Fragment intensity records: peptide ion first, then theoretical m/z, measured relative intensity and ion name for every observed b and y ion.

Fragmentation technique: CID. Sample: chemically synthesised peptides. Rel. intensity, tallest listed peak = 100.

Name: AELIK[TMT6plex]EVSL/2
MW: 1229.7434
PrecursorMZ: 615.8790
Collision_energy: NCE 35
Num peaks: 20
201.087 3 b2
219.134 7 y2
314.171 7 b3
318.202 2 y3
392.760 3 b5++
402.755 1 y5++
427.255 8 b4
447.245 5 y4
457.281 21 b6++
459.297 3 y6++
506.816 100 b7++
515.839 17 y7++
550.332 64 b8++
580.360 1 y8++
784.513 12 b5
804.503 16 y5
913.556 9 b6
917.587 5 y6
1012.624 24 b7
1030.671 2 y7

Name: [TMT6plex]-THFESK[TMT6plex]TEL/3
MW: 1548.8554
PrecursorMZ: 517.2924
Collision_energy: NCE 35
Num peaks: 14
234.642 5 b2++
308.176 15 b3++
362.192 5 y3
372.698 51 b4++
416.214 21 b5++
468.277 100 b2
541.800 8 y7++
594.843 31 b6++
615.345 5 b3
645.366 15 b7++
709.888 5 b8++
719.450 8 y4
806.482 23 y5
935.525 8 y6

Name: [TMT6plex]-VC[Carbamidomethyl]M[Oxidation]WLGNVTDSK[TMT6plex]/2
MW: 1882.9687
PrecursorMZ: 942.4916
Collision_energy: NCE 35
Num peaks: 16
329.239 12 b1
376.276 12 y1
463.308 100 y2
489.269 12 b2
578.335 12 y3
679.382 24 y4
778.451 12 y5
822.384 12 b4
892.494 18 y6
949.515 29 y7
1062.599 24 y8
1106.532 6 b7
1205.601 12 b8
1248.679 12 y9
1421.675 47 b10
1555.745 6 y11

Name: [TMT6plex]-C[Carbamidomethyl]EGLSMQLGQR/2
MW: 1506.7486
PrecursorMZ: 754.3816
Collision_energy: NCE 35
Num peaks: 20
303.178 2 y2
360.199 11 y3
366.695 11 y6++
390.201 26 b1
473.283 22 y4
519.243 74 b2
576.265 72 b3
601.342 13 y5
689.349 41 b4
732.382 100 y6
776.381 35 b5
819.414 41 y7
907.422 26 b6
932.498 11 y8
989.520 80 y9
1035.480 59 b7
1118.562 35 y10
1148.564 33 b8
1205.586 22 b9
1333.644 35 b10

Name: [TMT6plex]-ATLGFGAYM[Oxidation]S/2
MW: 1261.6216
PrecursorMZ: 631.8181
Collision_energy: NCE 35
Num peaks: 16
253.085 28 y2
301.207 6 b1
402.255 8 b2
416.149 42 y3
487.186 6 y4
515.339 22 b3
544.207 28 y5
572.361 17 b4
691.276 11 y6
719.429 50 b5
748.297 22 y7
776.450 14 b6
847.488 92 b7
861.381 6 y8
962.429 3 y9
1010.551 100 b8

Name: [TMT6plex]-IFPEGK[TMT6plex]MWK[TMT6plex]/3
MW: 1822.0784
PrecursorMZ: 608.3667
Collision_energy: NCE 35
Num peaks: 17
343.254 26 b1
376.276 11 y1
490.323 25 b2
525.830 2 y4++
554.341 58 y5++
562.355 10 y2
565.852 13 b6++
587.375 3 b3
618.862 5 y6++
631.373 9 b7++
667.389 84 y7++
693.396 7 y3
716.418 17 b4
724.412 8 b8++
740.923 100 y8++
773.440 1 b5
1107.675 1 y5

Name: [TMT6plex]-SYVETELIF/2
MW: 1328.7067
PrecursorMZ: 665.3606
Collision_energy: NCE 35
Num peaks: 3
279.170 9 y2
938.467 36 b6
1051.551 100 b7

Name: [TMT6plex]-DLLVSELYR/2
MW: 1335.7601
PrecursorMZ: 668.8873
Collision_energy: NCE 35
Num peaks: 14
338.182 5 y2
345.197 63 b1
451.266 67 y3
458.281 44 b2
571.365 100 b3
580.309 7 y4
670.434 8 b4
757.466 25 b5
766.409 44 y6
879.493 42 y7
886.508 99 b6
992.578 64 y8
999.592 62 b7
1162.656 21 b8

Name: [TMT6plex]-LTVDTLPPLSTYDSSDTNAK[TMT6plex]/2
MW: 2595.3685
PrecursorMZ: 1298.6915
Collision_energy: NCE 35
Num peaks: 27
376.276 1 y1
444.302 4 b2
447.313 1 y2
543.370 5 b3
561.356 2 y3
658.397 46 b4
662.403 14 y4
759.445 36 b5
777.430 2 y5
862.931 9 y14++
864.462 2 y6
872.529 57 b6
951.494 28 y7
969.582 4 b7
1066.635 6 b8
1179.719 2 b9
1229.585 5 y9
1266.751 3 b10
1330.632 6 y10
1417.664 8 y11
1530.749 6 y12
1627.801 10 y13
1645.889 11 b13
1724.854 100 y14
1837.938 4 y15
1934.980 6 b16
1938.986 12 y16

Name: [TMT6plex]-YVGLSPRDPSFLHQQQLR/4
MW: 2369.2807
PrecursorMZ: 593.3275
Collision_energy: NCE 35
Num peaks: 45
175.119 2 y1
288.203 2 y2
336.693 1 y5++
386.212 1 y9+++
393.234 3 b1
405.222 18 y6++
416.262 6 y3
418.563 2 y10+++
456.905 2 y11+++
461.764 6 y7++
492.302 5 b2
501.800 5 b7++
508.939 6 y12+++
535.299 10 y8++
541.290 4 y13+++
544.320 35 y4
549.323 8 b3
559.314 74 b8++
566.977 24 b13+++
570.301 7 y14+++
578.815 13 y9++
607.840 3 b9++
609.663 11 b14+++
627.341 37 y10++
651.356 16 b10++
652.349 14 b15+++
660.025 4 y17+++
662.407 9 b4
672.379 48 y5
684.855 2 y11++
695.036 14 b16+++
724.890 59 b11++
732.730 13 b17+++
749.440 8 b5
762.905 2 y12++
781.432 100 b12++
809.438 17 y6
811.432 18 y13++
846.492 1 b6
849.962 14 b13++
854.948 3 y14++
913.991 2 b14++
922.522 1 y7
940.000 2 y16++
989.534 2 y17++